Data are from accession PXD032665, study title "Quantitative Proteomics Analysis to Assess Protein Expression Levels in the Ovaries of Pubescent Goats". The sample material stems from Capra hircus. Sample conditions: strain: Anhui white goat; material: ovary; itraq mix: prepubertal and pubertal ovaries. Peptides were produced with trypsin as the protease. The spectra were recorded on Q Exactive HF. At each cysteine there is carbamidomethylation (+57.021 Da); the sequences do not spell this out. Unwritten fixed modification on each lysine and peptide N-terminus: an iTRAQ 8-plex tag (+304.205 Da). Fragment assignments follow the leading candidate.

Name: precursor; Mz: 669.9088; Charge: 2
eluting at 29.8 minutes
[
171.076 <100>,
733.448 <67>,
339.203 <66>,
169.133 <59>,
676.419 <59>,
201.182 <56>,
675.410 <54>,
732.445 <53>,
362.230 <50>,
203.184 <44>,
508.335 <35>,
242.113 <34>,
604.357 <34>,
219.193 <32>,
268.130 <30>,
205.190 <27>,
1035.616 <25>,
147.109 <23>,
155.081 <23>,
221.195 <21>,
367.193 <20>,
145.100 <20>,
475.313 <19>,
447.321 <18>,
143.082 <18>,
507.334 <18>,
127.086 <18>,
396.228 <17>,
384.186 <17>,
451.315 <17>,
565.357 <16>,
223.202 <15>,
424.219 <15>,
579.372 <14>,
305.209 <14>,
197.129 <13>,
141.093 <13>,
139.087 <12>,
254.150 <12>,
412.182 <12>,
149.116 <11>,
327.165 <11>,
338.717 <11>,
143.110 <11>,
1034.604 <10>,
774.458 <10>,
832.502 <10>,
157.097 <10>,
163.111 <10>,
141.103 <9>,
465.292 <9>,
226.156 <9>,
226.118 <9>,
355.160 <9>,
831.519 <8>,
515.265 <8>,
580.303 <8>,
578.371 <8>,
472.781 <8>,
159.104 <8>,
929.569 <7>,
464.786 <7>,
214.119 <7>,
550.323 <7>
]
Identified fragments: 451.315 is y1+, 508.335 is y2+, 565.357 is y3+, 362.230 is b1+, 475.313 is b2+, 604.357 is b3+, 774.458 is b5+, 447.321 is a2+, 305.209 is whole tag
Ranking:
  GIEAVGGK (99%)
Formula: C45[13C]14H103N15[15N]2O17
Calculated monoisotopic mass: 1337.8128 Da
Precursor mass error: -7.3 ppm